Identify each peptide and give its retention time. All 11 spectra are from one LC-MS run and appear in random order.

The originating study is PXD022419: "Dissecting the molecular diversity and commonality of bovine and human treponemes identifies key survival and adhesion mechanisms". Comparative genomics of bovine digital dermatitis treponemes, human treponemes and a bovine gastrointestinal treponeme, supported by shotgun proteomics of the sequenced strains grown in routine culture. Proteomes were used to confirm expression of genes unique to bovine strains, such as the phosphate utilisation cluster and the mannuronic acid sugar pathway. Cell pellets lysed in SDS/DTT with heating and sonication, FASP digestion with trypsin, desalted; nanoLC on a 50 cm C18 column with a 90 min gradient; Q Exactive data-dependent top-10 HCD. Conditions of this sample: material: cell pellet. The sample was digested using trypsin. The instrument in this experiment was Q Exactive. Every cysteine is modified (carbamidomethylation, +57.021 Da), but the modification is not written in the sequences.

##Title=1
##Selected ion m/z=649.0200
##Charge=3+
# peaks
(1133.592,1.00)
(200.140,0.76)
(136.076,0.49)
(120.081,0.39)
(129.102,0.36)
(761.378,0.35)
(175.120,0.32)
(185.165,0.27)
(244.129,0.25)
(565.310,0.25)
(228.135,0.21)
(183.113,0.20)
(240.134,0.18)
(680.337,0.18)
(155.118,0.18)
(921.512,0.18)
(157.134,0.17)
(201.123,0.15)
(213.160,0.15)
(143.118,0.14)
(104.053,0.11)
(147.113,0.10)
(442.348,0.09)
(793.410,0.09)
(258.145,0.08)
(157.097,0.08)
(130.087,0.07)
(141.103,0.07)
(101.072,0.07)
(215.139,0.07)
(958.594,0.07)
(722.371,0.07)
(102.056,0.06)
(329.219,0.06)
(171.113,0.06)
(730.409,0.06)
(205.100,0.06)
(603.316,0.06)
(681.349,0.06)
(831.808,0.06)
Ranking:
#1 NLLSGVLDPDKLDYLNR 99%
Peak annotations: int(GV-CO) 129.10 | imm Y 136.08 | int(GV) 157.10 | y1 175.12 | int(LS-H2O) 183.11 | int(VL-CO) 185.17 | a2 200.14 | int(LS) 201.12 | int(VL) 213.16 | b2 228.14 | int(LSG-H2O) 240.13 | int(DK) 244.13 | int(LSG) 258.15 | y4 565.31 | y5 680.34 | y11++ 681.35 | y12-NH3++ 722.37 | y6 793.41 | y7 921.51 | y9 1133.59
Elution time: 67.8 minutes

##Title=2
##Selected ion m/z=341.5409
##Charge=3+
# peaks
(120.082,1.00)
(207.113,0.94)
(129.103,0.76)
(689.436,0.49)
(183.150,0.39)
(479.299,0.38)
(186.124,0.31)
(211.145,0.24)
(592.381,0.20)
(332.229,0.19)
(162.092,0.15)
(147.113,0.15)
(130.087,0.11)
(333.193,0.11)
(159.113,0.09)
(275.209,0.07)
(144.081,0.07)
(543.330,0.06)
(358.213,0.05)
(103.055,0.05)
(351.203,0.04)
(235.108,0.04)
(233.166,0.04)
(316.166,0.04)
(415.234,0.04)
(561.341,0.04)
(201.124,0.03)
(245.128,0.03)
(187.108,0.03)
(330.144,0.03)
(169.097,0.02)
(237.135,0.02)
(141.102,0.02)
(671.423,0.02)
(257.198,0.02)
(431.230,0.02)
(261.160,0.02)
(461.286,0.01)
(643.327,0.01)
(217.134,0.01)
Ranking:
#1 VSFPLFGKK 99%
Peak annotations: imm F 120.08 | y1-H2O 129.10 | y1-NH3 130.09 | y1 147.11 | a2 159.11 | b2-H2O 169.10 | int(PL-CO) 183.15 | int(GK) 186.12 | b2 187.11 | int(SF-CO) 207.11 | int(PL) 211.15 | int(FP-CO) 217.13 | int(LF-CO) 233.17 | int(SF) 235.11 | int(FP) 245.13 | y2-H2O 257.20 | int(LF) 261.16 | y2 275.21 | b3-H2O 316.17 | y3 332.23 | int(FGK) 333.19 | int(FPL) 358.21 | int(PLFG) 415.23 | b4 431.23 | y4-H2O 461.29 | y4 479.30 | int(PLFGK) 543.33 | y5 592.38 | y6 689.44
Elution time: 46.6 minutes

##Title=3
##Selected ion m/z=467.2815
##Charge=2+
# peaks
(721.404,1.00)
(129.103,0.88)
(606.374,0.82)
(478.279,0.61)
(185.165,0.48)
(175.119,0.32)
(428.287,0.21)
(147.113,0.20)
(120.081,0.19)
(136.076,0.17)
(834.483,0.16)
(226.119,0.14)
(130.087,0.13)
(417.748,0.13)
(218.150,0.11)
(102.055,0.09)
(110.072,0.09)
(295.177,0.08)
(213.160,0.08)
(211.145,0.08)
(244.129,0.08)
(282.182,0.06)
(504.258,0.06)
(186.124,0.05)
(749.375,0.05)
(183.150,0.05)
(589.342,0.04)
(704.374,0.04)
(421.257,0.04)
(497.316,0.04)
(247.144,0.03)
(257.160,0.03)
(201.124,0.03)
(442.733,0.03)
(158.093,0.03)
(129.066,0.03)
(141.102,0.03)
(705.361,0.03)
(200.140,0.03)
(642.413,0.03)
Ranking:
#1 VLDKGFVR 99%
Peak annotations: imm F 120.08 | y1-NH3 158.09 | y1 175.12 | a2 185.17 | int(KG) 186.12 | b2 213.16 | int(DK) 244.13 | int(FV) 247.14 | b5++ 257.16 | y5-NH3++ 295.18 | y7++ 417.75 | y3 421.26 | y4 478.28 | y5-NH3 589.34 | y5 606.37 | y6-NH3 704.37 | y6 721.40 | y7 834.48
Elution time: 27.6 minutes

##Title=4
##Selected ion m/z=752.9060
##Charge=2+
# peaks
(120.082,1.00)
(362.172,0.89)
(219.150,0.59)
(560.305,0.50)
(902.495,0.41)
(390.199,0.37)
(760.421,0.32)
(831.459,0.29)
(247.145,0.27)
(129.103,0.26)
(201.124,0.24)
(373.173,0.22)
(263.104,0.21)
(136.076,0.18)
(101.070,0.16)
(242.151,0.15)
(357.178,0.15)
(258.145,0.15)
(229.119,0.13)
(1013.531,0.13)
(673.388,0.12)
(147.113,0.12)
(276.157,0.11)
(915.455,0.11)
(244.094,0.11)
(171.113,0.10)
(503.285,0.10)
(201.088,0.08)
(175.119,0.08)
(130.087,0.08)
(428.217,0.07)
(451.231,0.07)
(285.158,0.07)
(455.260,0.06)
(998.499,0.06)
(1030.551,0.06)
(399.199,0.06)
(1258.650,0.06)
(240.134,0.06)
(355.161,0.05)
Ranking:
#1 VFDLQAASIGLNEK 99%
Peak annotations: imm Q 101.07 | imm F 120.08 | y1-H2O 129.10 | y1-NH3 130.09 | y1 147.11 | int(IG) 171.11 | int(SI) 201.12 | a2 219.15 | int(DL) 229.12 | int(LQ) 242.15 | int(NE) 244.09 | b2 247.15 | y2-H2O 258.15 | int(FD) 263.10 | y2 276.16 | int(GLN) 285.16 | int(DLQ) 357.18 | b3 362.17 | y3-NH3 373.17 | y3 390.20 | int(DLQA) 428.22 | y4 503.29 | y5 560.31 | y6 673.39 | y7 760.42 | y8 831.46 | y9 902.50 | y10-NH3 1013.53 | y10 1030.55
Elution time: 58.3 minutes

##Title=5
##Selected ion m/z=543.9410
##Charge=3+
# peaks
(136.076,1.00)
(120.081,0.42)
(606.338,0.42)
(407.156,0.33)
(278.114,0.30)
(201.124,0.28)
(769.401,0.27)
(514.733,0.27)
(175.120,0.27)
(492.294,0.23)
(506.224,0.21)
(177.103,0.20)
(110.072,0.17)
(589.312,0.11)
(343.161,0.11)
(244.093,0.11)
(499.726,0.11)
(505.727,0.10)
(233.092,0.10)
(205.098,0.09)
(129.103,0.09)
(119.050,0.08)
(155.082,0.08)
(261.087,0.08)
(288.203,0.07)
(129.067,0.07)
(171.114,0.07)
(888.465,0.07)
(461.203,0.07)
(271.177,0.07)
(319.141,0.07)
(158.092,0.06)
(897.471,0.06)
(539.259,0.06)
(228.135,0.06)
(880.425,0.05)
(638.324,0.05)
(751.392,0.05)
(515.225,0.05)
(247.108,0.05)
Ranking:
#1 YNEVVQQYNGFIR 99%
Peak annotations: imm F 120.08 | imm Y 136.08 | y1-NH3 158.09 | y1 175.12 | int(GF-CO) 177.10 | int(GF) 205.10 | int(VQ) 228.14 | int(NE) 244.09 | b2-NH3 261.09 | y2-NH3 271.18 | b2 278.11 | y2 288.20 | int(NGF) 319.14 | int(NEV) 343.16 | b3 407.16 | y4 492.29 | b4 506.22 | y5-NH3 589.31 | y5 606.34 | y6 769.40 | y7-NH3 880.43
Elution time: 51.2 minutes

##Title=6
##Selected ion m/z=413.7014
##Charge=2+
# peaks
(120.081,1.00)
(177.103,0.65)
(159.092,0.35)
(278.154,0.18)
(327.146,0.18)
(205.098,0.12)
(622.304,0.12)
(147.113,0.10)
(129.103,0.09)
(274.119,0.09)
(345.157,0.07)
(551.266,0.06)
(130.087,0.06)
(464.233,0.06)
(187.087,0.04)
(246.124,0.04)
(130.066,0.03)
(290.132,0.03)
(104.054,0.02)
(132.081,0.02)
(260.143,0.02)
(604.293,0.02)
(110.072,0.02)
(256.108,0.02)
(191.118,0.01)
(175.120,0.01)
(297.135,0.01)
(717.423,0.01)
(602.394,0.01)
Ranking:
#1 GFASWMK 99%
Peak annotations: imm M 104.05 | imm F 120.08 | y1-H2O 129.10 | y1-NH3 130.09 | y1 147.11 | imm W 159.09 | a2 177.10 | b2-H2O 187.09 | b2 205.10 | int(SW-CO) 246.12 | int(SW-H2O) 256.11 | y2-H2O 260.14 | int(SW) 274.12 | y2 278.15 | b4-H2O 345.16 | y3 464.23 | y4 551.27 | y5-H2O 604.29 | y5 622.30
Elution time: 46.8 minutes

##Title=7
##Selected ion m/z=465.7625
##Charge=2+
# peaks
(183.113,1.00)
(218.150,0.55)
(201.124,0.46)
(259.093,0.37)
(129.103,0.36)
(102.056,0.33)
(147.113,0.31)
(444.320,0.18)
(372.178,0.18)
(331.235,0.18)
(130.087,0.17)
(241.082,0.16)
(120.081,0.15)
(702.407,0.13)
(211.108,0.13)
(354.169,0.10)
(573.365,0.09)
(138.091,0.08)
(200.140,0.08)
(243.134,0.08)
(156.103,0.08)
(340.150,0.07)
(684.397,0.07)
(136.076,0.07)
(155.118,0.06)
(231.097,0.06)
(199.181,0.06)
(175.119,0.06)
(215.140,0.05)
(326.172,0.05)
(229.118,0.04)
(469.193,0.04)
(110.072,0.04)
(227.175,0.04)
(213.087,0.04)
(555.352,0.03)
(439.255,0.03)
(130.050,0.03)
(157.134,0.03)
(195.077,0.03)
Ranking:
#1 EVEELIAK 99%
Peak annotations: a1 102.06 | y1-H2O 129.10 | y1-NH3 130.09 | y1 147.11 | int(LI-CO) 199.18 | y2-H2O 200.14 | a2 201.12 | b2-H2O 211.11 | int(EL-CO) 215.14 | y2 218.15 | int(LI) 227.18 | b2 229.12 | int(EE-CO) 231.10 | int(EE-H2O) 241.08 | int(EL) 243.13 | int(EE) 259.09 | y3 331.24 | b3-H2O 340.15 | int(EEL-H2O) 354.17 | int(EEL) 372.18 | y4 444.32 | b4-H2O 469.19 | y5-H2O 555.35 | y5 573.37 | y6-H2O 684.40 | y6 702.41
Elution time: 34.8 minutes

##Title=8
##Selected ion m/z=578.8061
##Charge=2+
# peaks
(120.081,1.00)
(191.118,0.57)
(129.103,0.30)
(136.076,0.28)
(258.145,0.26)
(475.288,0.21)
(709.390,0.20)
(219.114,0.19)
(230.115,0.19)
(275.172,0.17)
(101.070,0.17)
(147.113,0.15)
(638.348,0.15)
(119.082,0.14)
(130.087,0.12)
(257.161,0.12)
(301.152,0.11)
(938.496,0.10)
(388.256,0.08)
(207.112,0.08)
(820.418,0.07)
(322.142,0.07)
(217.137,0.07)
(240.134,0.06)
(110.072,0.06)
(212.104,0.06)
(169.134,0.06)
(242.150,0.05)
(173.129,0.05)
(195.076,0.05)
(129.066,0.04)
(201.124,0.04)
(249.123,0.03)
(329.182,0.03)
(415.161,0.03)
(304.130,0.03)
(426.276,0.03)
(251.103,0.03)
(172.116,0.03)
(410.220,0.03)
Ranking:
#1 AFTQAYSIQK 99%
Peak annotations: imm Q 101.07 | imm F 120.08 | y1-H2O 129.10 | y1-NH3 130.09 | imm Y 136.08 | y1 147.11 | int(SI-CO) 173.13 | a2 191.12 | int(SI) 201.12 | int(TQ-H2O) 212.10 | b2 219.11 | int(TQ) 230.12 | int(IQ) 242.15 | int(FT) 249.12 | int(YS) 251.10 | y2-H2O 257.16 | y2-NH3 258.15 | y2 275.17 | int(TQA) 301.15 | int(AYS-H2O) 304.13 | int(AYS) 322.14 | int(SIQ) 329.18 | y3 388.26 | y7-H2O++ 410.22 | y4 475.29 | y5 638.35 | y6 709.39 | y7-NH3 820.42 | y8 938.50
Elution time: 35.9 minutes

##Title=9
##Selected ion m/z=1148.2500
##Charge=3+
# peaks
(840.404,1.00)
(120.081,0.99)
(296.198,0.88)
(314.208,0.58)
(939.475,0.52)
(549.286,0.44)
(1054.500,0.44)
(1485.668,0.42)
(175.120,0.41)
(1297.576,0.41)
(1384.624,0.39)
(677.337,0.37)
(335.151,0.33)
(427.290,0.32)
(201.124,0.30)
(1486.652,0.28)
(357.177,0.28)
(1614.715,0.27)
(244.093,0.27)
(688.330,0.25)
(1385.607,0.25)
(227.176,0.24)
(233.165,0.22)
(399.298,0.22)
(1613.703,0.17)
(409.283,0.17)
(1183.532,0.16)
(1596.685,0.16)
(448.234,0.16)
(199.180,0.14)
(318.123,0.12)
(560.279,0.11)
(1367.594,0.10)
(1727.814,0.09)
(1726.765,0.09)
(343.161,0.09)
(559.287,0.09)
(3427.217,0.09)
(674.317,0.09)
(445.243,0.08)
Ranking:
#1 LSLLLNDPSFLNELFIQTSNEDVYQTLCR 99%
Peak annotations: imm F 120.08 | y1 175.12 | int(LL-CO) 199.18 | b2 201.12 | int(LL) 227.18 | int(NE) 244.09 | b3-H2O 296.20 | b3 314.21 | y2-NH3 318.12 | y2 335.15 | int(LND) 343.16 | int(LNE) 357.18 | a4 399.30 | b4-H2O 409.28 | b4 427.29 | int(PSFL) 445.24 | y3 448.23 | y4 549.29 | int(PSFLN) 559.29 | y5 677.34 | int(PSFLNE) 688.33 | y6 840.40 | y7 939.48 | y8 1054.50 | y9 1183.53 | y10 1297.58 | y11-NH3 1367.59 | y11 1384.62 | y12 1485.67 | y13-NH3 1596.69 | y13 1613.70 | y13 13C 1614.72
Elution time: 93.7 minutes

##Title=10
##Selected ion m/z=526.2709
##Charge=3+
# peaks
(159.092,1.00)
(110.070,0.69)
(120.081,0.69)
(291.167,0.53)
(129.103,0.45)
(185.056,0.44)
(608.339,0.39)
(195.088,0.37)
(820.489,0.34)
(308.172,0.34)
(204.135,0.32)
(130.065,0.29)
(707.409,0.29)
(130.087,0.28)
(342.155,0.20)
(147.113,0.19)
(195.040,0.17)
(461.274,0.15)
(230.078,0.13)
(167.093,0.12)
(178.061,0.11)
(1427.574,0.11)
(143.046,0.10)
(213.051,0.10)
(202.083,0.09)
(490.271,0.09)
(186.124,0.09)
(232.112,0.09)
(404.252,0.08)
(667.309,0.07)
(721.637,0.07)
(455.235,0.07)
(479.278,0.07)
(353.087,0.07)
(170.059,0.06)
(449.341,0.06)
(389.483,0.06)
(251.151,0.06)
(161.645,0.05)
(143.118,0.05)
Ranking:
#1 DNWFGHLVFGLSGK 99%
Peak annotations: imm H 110.07 | imm F 120.08 | y1-H2O 129.10 | y1-NH3 130.09 | y1 147.11 | imm W 159.09 | int(GH-CO) 167.09 | y2-H2O 186.12 | int(GH) 195.09 | a2 202.08 | y2 204.14 | b2-NH3 213.05 | b2 230.08 | int(HL) 251.15 | y3 291.17 | int(GHL) 308.17 | int(FGH) 342.16 | y4 404.25 | y5 461.27 | y9++ 479.28 | y6 608.34 | y7 707.41 | y8 820.49
Elution time: 74.2 minutes

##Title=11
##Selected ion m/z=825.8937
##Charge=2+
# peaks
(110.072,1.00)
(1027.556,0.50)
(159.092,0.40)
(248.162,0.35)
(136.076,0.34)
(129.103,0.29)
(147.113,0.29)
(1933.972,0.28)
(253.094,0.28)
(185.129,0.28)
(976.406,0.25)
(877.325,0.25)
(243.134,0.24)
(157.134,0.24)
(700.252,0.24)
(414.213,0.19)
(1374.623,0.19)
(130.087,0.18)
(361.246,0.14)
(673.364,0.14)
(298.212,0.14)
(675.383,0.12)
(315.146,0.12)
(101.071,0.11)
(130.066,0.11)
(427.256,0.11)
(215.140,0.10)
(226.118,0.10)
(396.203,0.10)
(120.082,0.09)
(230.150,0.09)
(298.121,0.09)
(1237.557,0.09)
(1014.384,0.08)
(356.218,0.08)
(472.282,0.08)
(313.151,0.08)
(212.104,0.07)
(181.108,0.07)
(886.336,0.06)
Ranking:
#1 YLHDCGMVWQLTK 99%
Peak annotations: imm Q 101.07 | imm H 110.07 | y1-H2O 129.10 | y1-NH3 130.09 | imm Y 136.08 | y1 147.11 | imm W 159.09 | int(LT) 215.14 | y2-H2O 230.15 | y2 248.16 | int(HD) 253.09 | int(WQ) 315.15 | y3 361.25 | b3-H2O 396.20 | b3 414.21 | y4-NH3 472.28 | y5 675.38 | b7 877.33 | b8 976.41 | y10 1237.56 | y11 1374.62
Apparently also in the isolation window: AILELPQSPNVFHPEKPSAVGSR [z=3] - b2 185.13 | b3 298.21 | b4 427.26 | y7 673.36 | y10 1027.56
Elution time: 52.0 minutes